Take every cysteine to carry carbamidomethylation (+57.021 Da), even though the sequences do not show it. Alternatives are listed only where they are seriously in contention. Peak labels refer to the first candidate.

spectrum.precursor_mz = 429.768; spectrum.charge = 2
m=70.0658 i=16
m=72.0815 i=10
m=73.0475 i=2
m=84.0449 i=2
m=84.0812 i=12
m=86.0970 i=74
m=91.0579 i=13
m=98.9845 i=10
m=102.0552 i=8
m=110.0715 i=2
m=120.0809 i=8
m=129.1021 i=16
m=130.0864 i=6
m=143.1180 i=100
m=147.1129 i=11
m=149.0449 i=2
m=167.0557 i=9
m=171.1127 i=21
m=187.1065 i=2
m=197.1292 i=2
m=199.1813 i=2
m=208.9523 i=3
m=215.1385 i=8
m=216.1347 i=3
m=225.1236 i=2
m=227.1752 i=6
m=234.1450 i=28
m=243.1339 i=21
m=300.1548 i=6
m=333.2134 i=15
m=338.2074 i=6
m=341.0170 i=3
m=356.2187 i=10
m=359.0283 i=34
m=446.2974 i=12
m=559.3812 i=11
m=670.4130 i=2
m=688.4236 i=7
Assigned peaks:
| m/z | ion |
|---|---|
| 147.1129 | y1 +K |
| 234.1450 | y2 +S |
| 333.2134 | y3 +V |
| 446.2974 | y4 +L |
| 559.3812 | y5 +L |
| 688.4236 | y6 +E |
| 171.1127 | b2 +GL |
| 300.1548 | b3 +E |
| 129.1021 | y1-H2O |
| 130.0864 | y1-NH3 |
| 216.1347 | y2-H2O |
| 215.1385 | y4-NH3++ |
| 670.4130 | y6-H2O |
| 143.1180 | a2 |
| 187.1065 | internal VS |
| 199.1813 | internal LL-CO |
| 225.1236 | internal LE-H2O |
| 227.1752 | internal LL |
| 243.1339 | internal LE |
| 338.2074 | internal LEL-H2O |
| 356.2187 | internal LEL |
| 72.0815 | imm V |
| 84.0449 | imm E-H2O |
| 84.0812 | imm K-NH3 |
| 86.0970 | imm L/I |
| 102.0552 | imm E |
Possible sequences:
* GLELLVSK 99%
Mods: none; Calculated monoisotopic mass: 857.5222 Da; Bond coverage: 6 of 7; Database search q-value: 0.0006; Source protein: Uncharacterized protein (DPMN_159604, A0A9D4IQV8); Species: Dreissena polymorpha; Neutral mass: 857.521 Da; Order not fixed by the main ion series: G1-L2

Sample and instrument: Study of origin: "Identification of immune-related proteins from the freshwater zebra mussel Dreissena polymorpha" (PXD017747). The material is from Dreissena polymorpha. The digesting enzyme was trypsin. The mass spectrometer was Q Exactive HF.